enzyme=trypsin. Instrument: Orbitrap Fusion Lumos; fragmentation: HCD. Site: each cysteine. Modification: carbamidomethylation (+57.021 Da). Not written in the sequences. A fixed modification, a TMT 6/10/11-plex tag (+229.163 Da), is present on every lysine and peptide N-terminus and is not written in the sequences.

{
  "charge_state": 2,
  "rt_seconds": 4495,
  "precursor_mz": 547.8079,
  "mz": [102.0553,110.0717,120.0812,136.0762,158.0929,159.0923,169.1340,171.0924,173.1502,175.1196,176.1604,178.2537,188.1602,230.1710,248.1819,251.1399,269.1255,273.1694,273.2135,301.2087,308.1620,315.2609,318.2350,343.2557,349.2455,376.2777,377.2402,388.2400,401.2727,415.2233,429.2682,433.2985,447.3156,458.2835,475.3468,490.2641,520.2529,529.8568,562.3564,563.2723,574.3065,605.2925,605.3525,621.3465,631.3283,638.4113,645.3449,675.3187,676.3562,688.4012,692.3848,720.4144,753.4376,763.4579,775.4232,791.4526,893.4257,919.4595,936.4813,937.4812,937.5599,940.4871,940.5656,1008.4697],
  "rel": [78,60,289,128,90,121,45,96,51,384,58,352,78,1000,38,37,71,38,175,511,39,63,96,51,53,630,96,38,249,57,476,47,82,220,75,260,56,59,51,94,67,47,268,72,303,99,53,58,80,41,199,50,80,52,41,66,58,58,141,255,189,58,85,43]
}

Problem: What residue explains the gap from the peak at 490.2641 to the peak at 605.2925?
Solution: Spacing 115.0284 -> aspartate (D), residue mass 115.0269.

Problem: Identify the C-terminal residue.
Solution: Arginine, written R.

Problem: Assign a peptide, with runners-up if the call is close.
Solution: FIDSVER
Estimated confidence: 99%

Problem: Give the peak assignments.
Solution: 102.0553 immonium E, 120.0812 immonium F, 158.0929 y1-NH3, 175.1196 y1, 230.1710 intact tag, 349.2455 a1, 377.2402 b1, 490.2641 y4, 605.2925 y5, 605.3525 b3, 692.3848 b4, 763.4579 a5, 791.4526 b5

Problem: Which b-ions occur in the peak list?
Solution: b1, b3, b4 and b5.

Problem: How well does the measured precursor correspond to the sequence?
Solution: Since the calculated m/z is 547.8058, the error works out to +3.8 ppm.

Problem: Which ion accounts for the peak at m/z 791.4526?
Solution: The ion observed at m/z 791.4526 is b5. It represents the first 5 residues (FIDSV), charge 1+.